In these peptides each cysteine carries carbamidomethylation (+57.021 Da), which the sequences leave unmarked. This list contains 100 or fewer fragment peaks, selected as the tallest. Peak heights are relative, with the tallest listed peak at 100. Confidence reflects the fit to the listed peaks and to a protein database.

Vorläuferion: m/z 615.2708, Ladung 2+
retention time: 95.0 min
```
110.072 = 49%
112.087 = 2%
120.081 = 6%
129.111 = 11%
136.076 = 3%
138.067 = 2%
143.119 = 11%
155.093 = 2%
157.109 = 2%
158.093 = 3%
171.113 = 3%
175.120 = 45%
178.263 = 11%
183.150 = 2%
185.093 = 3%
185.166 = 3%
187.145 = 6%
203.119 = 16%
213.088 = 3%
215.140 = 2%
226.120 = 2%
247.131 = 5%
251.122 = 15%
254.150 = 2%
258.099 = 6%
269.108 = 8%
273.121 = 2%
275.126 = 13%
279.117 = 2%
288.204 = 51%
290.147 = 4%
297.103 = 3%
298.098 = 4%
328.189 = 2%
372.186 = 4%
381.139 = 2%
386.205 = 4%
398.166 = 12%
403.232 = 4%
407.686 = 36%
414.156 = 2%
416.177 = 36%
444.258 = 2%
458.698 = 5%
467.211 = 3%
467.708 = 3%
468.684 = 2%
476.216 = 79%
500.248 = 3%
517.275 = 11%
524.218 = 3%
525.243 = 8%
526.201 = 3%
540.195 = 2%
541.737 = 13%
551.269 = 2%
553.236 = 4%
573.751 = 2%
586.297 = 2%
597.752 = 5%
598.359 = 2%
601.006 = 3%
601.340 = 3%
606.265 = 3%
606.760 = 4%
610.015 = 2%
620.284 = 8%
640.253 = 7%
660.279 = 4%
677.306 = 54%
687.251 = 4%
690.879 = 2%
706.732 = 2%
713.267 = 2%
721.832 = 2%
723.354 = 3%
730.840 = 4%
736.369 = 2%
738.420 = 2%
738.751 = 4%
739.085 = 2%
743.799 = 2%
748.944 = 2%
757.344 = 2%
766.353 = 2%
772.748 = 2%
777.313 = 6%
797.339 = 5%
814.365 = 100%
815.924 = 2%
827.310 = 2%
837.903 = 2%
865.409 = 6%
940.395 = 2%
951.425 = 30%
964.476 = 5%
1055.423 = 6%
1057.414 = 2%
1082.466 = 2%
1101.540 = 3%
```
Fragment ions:
y6: 814.365
y7++: 476.216
y5: 677.306
imm(H): 110.072
y1: 175.120
y6++: 407.686
b3: 416.177
y7: 951.425
a2: 251.122
y8++: 541.737
int HH: 275.126
b3-H2O: 398.166
y4: 517.275
a4: 525.243
int MH: 269.108
imm(F): 120.081
b8: 1055.423
y6-NH3: 797.339
int HH-CO: 247.131
y2: 290.147
b4: 553.236
y5-NH3: 660.279
y3: 403.232
int HC: 298.098
y3-NH3: 386.205
parent-NH3++: 606.760
y1-NH3: 158.093
y7-NH3++: 467.708
y4-NH3: 500.248
y7-H2O++: 467.211
parent-H2O++: 606.265
b6++: 414.156
b6: 827.310
y2-NH3: 273.121
b5: 713.267
y1-H2O: 157.109
y8: 1082.466
imm(R-NH3): 112.087
b7: 940.395
b2: 279.117
Likeliest peptide: FMHHCNIDR [almost certain, 99%]
Elemental formula: C51H76N18O14S2
Monoisotopic mass: 1228.5230 Da
Precursor mass error: +3.3 ppm
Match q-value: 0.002
Taxon: Rhizobium etli
Measured neutral mass: 1228.527 Da
Peptide ends: one end was not made by the enzyme
Residues the ladder does not order: none

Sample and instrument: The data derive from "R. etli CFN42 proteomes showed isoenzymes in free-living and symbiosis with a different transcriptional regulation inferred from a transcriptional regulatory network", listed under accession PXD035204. The specimen is from Rhizobium etli CFN 42. Conditions of this sample: strain: CFN42; material: bacteroids from root nodules; setting: symbiosis with Phaseolus vulgaris; time: 18 days post-inoculation. Digestion was done with trypsin. Mass spectrometer: LTQ. Fragmentation method: HCD.